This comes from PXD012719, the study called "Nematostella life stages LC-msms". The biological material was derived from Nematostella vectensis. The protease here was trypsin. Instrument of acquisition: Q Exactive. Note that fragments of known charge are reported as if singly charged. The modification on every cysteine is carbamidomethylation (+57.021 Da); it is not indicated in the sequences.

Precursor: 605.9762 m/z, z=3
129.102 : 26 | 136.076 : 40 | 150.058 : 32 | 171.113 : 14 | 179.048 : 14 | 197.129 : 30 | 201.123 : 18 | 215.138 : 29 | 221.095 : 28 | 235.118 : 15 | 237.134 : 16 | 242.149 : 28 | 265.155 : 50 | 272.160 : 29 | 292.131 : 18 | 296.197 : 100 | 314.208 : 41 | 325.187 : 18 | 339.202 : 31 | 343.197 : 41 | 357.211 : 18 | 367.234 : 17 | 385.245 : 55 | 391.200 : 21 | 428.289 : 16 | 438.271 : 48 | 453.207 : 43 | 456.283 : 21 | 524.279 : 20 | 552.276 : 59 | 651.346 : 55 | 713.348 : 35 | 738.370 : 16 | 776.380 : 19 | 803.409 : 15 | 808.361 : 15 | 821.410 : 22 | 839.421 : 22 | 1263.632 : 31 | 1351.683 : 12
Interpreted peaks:
y2+	265.155
b4+	453.207
b5+	552.276
b6+	651.346
b7+	738.370
b8+	839.421
b13+	1351.683
b15++	776.380
b8-H2O+	821.410
b12-NH3+	1263.632
a5+	524.279
Match: SEVHVVSTPTKDAAEFV (probable)
Molecular formula: C80H126N20O28
Matched intensity: 30%
Bonds covered: 7 of 16
From protein: Vitellogenin (NEMVEDRAFT_v1g205229, A7S177)
Location: 1104-1120
Termini: one end was not made by the enzyme